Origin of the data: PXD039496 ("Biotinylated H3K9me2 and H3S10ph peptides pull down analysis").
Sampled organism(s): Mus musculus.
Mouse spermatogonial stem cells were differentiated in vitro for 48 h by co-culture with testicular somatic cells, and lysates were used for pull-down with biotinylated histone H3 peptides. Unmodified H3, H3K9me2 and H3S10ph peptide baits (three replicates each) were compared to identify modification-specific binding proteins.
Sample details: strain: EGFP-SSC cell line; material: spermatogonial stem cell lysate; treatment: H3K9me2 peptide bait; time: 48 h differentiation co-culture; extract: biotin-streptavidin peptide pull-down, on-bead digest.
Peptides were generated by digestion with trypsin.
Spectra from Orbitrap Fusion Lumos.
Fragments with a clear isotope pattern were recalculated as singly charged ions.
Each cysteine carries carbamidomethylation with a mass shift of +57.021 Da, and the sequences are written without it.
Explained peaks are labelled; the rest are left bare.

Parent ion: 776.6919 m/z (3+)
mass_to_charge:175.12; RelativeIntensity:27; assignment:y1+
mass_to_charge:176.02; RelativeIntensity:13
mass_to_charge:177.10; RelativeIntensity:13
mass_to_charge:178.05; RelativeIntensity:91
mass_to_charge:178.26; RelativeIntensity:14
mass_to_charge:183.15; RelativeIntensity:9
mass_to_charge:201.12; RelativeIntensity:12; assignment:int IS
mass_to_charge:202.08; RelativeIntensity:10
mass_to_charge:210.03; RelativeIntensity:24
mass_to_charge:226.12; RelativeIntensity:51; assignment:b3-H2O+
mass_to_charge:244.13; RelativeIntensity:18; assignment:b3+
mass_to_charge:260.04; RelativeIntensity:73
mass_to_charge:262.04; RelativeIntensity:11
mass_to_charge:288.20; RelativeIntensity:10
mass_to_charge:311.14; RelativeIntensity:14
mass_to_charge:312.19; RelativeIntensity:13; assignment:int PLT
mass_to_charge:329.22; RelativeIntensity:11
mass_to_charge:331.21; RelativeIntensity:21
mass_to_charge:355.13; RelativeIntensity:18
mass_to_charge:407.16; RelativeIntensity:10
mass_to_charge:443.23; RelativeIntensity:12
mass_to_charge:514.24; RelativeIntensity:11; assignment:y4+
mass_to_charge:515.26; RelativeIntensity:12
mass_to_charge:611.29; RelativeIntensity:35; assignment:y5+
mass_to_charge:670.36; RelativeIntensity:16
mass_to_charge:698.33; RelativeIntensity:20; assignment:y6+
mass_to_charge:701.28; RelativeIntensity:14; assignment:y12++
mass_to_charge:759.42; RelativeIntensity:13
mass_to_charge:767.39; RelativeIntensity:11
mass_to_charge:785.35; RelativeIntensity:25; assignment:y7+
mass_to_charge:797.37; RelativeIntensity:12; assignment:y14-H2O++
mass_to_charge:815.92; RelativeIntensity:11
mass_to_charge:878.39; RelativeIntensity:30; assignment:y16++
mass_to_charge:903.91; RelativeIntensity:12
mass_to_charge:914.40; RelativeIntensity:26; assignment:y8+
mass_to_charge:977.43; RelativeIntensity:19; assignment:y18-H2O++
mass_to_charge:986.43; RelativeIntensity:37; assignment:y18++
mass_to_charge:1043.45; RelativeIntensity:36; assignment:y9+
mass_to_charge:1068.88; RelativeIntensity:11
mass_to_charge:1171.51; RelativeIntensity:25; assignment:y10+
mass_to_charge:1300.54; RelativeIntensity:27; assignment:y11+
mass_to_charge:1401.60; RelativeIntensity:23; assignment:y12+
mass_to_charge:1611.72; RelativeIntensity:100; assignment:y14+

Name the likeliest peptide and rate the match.
GSVISEGSPLTEQEESSPSHDR (99%)